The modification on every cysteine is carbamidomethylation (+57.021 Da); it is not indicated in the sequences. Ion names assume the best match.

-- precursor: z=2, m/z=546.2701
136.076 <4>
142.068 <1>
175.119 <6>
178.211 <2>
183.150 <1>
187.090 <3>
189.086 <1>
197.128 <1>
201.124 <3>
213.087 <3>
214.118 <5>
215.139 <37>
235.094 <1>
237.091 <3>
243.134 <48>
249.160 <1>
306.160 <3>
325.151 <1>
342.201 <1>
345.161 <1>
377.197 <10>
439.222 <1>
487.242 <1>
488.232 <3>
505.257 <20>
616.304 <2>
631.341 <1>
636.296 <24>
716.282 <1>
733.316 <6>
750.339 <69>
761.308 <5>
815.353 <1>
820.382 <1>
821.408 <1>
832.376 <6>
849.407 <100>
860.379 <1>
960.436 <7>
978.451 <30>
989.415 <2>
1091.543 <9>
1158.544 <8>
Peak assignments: 175.119 [y1], 306.160 [y2], 377.197 [y3], 505.257 [y4], 636.296 [y5], 750.339 [y6], 849.407 [y7], 978.451 [y8], 243.134 [b2], 342.201 [b3], 487.242 [y4-H2O], 488.232 [y4-NH3], 733.316 [y6-NH3], 832.376 [y7-NH3], 960.436 [y8-H2O], 439.222 [b4-NH3], 215.139 [a2], 214.118 [int(VN)], 345.161 [int(VNM)]
Possible identities:
  LEVNMQAMR [very high]
Modified residues: none
Elemental formula: C44H78N14O14S2
Calculated monoisotopic mass: 1090.5263 Da
Precursor error: -0.6 ppm
Backbone bonds with an ion: 8 of 8
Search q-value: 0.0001
Neutral mass: 1090.526 Da
Stretches of unproven order: none

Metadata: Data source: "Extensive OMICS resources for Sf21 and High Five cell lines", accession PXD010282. The study's record names Spodoptera frugiperda and Trichoplusia ni. Recorded for this sample: strain: High Five; material: cells; extract: tryptic peptides, high pH reversed-phase prefractionated; method: MaxQuant Andromeda peak list, HCD FTMS. Digested with trypsin. Charge deconvolution was applied to those fragments whose charge was readable.